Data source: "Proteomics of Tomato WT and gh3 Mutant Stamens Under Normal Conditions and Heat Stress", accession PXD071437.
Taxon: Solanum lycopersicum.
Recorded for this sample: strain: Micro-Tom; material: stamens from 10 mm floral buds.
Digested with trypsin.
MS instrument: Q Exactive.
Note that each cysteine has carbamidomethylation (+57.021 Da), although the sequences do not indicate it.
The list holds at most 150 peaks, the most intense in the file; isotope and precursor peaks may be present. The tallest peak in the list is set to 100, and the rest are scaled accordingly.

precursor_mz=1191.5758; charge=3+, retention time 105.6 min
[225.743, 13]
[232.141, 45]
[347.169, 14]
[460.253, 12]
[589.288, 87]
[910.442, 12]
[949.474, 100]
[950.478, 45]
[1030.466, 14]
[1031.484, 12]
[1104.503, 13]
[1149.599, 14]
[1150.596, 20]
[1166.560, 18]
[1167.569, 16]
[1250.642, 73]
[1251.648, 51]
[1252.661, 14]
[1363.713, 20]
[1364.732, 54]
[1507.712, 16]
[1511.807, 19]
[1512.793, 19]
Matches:
1. HTGPGLLSM[Oxidation]ANAGSDTNGSQFFITTVTTTWLDGR isolated at M+3 | 80%
Assignments: 949.474 is y8 | 1250.642 is y11 | 1251.648 is y11 iso1 | 232.141 is y2 | 950.478 is y8 iso1 | 1363.713 is y12 | 1150.596 is y10 iso1 | 1166.560 is b12 | 1167.569 is b12 iso1 | 1252.661 is y11 iso2 | 1030.466 is b21++ | 1149.599 is y10 | 347.169 is y3 | 910.442 is b9 | 460.253 is y4